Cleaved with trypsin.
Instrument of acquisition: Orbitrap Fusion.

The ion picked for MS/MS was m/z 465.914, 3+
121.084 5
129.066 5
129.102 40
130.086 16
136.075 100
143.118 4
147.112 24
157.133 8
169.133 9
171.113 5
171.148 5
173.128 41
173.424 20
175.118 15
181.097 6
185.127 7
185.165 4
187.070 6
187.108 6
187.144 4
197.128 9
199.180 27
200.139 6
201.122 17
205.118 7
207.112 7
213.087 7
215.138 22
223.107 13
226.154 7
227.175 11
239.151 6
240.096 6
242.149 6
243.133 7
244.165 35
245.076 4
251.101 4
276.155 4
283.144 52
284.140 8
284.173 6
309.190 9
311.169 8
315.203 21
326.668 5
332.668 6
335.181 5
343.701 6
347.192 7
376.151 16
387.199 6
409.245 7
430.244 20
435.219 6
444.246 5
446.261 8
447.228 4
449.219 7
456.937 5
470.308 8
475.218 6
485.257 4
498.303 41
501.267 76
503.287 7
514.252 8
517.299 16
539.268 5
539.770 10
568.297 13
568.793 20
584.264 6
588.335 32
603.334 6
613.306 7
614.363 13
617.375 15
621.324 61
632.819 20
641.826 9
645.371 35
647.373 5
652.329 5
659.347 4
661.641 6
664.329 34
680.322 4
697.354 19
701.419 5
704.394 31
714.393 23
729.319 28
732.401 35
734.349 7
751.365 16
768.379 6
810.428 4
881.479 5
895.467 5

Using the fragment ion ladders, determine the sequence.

The precursor sits at m/z 465.914 with charge 3+, so the neutral mass is 1394.720 Da.

y series (read from the C-terminus; start 19.018, water plus a proton):
y1 147.112: +128.094 = K
y2 244.165: +97.053 = P
y3 315.203: +71.038 = A
y4 444.246: +129.043 = E
y5 501.267: +57.021 = G
y6 664.329: +163.062 = Y
y7 751.365: +87.036 = S
Step from the final y ion to the whole peptide (MH+): 644.36 = a gap, not read here

b ladder as read from the N-terminus, with a proton (1.007) as the base:
b? 498.303: +497.296 = a gap, not read here
b? 645.371: +147.068 = F
b? 732.401: +87.030 = S
b? 895.467: +163.066 = Y

From these steps alone: {497.296}FSYGEAPK.

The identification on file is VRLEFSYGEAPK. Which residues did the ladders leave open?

Gap 497.296 -> VRLE (497.296)
Whole peptide: calculated 1394.719 Da, measured 1394.720.

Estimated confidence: firm, 99%
Explained peaks:
147.112	y1
244.165	y2
315.203	y3
444.246	y4
501.267	y5
664.329	y6
332.668	y6^2+
751.365	y7
498.303	b4
645.371	b5
732.401	b6
895.467	b7
129.102	y1-H2O
130.086	y1-NH3
226.154	y2-H2O
239.151	b2-NH3
714.393	b6-H2O
470.308	a4
617.375	a5
136.075	immonium Y